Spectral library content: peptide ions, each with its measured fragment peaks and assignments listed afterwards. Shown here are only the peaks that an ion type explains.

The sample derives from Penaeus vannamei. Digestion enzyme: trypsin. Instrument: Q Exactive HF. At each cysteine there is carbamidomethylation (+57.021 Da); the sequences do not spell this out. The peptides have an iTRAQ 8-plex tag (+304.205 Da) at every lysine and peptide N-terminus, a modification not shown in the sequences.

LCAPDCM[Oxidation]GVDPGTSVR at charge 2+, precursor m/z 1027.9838
157.096 : 1 internal-GV
175.119 : 7 y1
361.219 : 1 y3
390.295 : 3 a1
418.291 : 18 b1
550.328 : 3 a2
578.322 : 10 b2
598.333 : 2 y6-H2O
599.317 : 4 y6-NH3
616.342 : 100 y6
621.365 : 3 a3
649.360 : 12 b3
731.371 : 1 y7
861.440 : 5 b5
887.459 : 2 y9
995.984 : 11 precursor-CH4SO++
1019.479 : 1 precursor-NH3++
1021.472 : 1 b6
1130.526 : 3 y11-CH4SO
1194.531 : 1 y11
1260.599 : 1 b9-CH4SO
1342.607 : 5 y13-CH4SO
1375.624 : 10 b10-CH4SO
1406.616 : 2 y13
1439.626 : 5 b10
1573.675 : 3 y15-CH4SO
Chance of being right: 99%